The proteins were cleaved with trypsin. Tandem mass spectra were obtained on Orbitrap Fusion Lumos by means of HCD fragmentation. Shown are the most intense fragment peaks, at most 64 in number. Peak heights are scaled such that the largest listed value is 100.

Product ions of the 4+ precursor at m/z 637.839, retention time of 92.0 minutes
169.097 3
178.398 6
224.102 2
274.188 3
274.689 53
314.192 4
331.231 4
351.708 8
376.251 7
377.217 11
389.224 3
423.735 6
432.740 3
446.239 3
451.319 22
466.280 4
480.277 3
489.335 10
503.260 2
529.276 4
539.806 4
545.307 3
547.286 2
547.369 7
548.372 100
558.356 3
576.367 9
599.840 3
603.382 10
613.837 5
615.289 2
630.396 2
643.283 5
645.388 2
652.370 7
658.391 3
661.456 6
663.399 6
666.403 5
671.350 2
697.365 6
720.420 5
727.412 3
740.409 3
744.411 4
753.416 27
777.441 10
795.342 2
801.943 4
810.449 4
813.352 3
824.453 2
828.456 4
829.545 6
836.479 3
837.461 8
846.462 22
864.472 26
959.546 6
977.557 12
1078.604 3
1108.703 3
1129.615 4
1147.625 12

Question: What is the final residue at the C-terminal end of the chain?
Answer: K (lysine).

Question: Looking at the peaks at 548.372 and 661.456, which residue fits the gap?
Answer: Subtraction gives 113.084, which matches the residue mass of leucine or isoleucine (L/I) (113.084).

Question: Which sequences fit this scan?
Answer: [TMTpro]-ALSSGGSITS[Phospho]PPLS[Phospho]PALPK[TMTpro] (confident)

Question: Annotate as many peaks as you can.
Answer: 548.372 (y2) | 274.689 (y2++) | 864.472 (b7) | 451.319 (y1) | 846.462 (b7-H2O) | 1147.625 (b10-H3PO4) | 977.557 (b8) | 777.441 (b6) | 489.335 (b2) | 603.382 (y9-H3PO4++) | 576.367 (b3) | 837.461 (y13-H3PO4++) | 376.251 (b1) | 652.370 (y9++) | 829.545 (y5) | 663.399 (b4) | 661.456 (y3) | 959.546 (b8-H2O) | 643.283 (int. PPLS[Phospho]PA) | 720.420 (b5) | 331.231 (y3++) | 836.479 (a7) | 1078.604 (b9) | 558.356 (b3-H2O) | 1108.703 (y8-H3PO4) | 169.097 (int. PA) | 645.388 (b4-H2O)